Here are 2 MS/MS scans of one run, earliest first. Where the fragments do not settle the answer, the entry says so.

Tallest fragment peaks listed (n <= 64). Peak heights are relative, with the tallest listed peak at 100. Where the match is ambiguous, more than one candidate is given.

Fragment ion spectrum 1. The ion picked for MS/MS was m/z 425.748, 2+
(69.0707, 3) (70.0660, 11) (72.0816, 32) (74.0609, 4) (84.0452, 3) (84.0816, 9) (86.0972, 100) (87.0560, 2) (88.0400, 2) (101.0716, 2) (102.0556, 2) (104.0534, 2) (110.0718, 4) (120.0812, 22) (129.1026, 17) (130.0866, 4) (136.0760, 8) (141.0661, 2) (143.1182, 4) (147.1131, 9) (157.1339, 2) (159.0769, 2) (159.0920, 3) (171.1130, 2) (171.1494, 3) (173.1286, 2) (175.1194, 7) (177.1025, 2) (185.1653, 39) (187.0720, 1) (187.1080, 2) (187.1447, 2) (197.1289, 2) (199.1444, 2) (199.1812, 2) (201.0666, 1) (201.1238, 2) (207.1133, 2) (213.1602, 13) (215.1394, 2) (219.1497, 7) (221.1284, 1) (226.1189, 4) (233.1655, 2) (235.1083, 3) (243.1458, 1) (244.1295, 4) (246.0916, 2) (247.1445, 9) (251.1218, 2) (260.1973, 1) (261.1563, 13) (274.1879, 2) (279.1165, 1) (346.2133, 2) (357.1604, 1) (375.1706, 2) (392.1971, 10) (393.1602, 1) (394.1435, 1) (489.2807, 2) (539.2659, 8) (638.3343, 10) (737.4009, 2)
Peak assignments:
y1 +K: 147.11
y2 +N: 261.16
y3 +M: 392.20
y4 +F: 539.27
y5 +V: 638.33
y6 +V: 737.40
b2 +IV: 213.16
y1-H2O: 129.10
y1-NH3: 130.09
y2-H2O: 243.15
y2-NH3: 244.13
y3-NH3: 375.17
a2: 185.17
int. VV-CO: 171.15
int. VV: 199.14
int. VF-CO: 219.15
int. MN: 246.09
int. VF: 247.14
int. FM-CO: 251.12
int. FM: 279.12
int. VVF: 346.21
int. FMN: 393.16
imm. V: 72.08
imm. K-NH3: 84.08
imm. L/I: 86.10
imm. N: 87.06
imm. M: 104.05
imm. F: 120.08
Possible peptides:
  IVVFMNK 80%
  LVVFMNK 15%
Leucine and isoleucine cannot be told apart here.

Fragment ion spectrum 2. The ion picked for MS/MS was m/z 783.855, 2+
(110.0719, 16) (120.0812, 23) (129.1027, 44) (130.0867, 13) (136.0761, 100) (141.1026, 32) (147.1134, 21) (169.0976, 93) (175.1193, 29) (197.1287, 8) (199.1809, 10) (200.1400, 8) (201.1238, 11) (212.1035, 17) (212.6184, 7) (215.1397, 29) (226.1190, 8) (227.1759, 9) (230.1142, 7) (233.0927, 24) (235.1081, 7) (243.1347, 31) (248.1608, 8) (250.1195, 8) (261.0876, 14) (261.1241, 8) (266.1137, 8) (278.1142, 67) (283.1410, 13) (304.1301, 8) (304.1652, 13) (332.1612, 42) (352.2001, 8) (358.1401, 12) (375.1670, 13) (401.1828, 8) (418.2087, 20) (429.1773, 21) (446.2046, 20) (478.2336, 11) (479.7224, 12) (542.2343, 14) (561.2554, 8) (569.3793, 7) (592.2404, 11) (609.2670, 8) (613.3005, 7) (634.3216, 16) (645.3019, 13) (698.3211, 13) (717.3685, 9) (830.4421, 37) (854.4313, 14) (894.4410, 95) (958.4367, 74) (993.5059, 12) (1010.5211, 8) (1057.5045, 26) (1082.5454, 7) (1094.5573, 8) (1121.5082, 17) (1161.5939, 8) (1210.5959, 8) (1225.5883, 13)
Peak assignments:
y1 +K: 147.11
y4 +TM[Oxidation]M[Oxidation]: 542.23
y6 +GV: 698.32
y8 +PY: 958.44
y8^2+: 479.72
y9 +Y: 1121.51
y9^2+: 561.26
y11^2+ +PA: 645.30
b2 +YN: 278.11
b3 +P: 375.17
b4 +A: 446.20
b5 +Y: 609.27
y1-H2O: 129.10
y1-NH3: 130.09
y4-CH4SO: 478.23
y6-CH4SO: 634.32
y8-CH4SO: 894.44
y9-CH4SO: 1057.50
y11-CH4SO: 1225.59
y11-CH4SO^2+: 613.30
b2-NH3: 261.09
b3-NH3: 358.14
b4-NH3: 429.18
b5-NH3: 592.24
a2: 250.12
a4: 418.21
int. NPA: 283.14
int. PAY: 332.16
imm. Y: 136.08
Possible peptides:
  YNPAYPYGVTM[Oxidation]M[Oxidation]K 95%
Order not shown by the fragments: Y1-N2, P6-Y7, G8-V9, T10-M12

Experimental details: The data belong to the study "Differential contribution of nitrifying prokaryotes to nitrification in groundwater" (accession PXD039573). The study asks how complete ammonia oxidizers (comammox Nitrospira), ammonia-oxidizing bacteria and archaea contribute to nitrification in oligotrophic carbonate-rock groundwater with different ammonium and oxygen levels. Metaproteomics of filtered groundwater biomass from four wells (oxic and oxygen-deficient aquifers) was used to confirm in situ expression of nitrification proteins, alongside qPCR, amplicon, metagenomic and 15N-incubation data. Conditions of this sample: material: groundwater filter biomass (0.2 µm); setting: karstic carbonate rock aquifer groundwater; extract: phenol-chloroform protein extract, in-gel tryptic digest. For digestion, trypsin was used. Fragmentation by HCD; spectra measured on Q Exactive HF.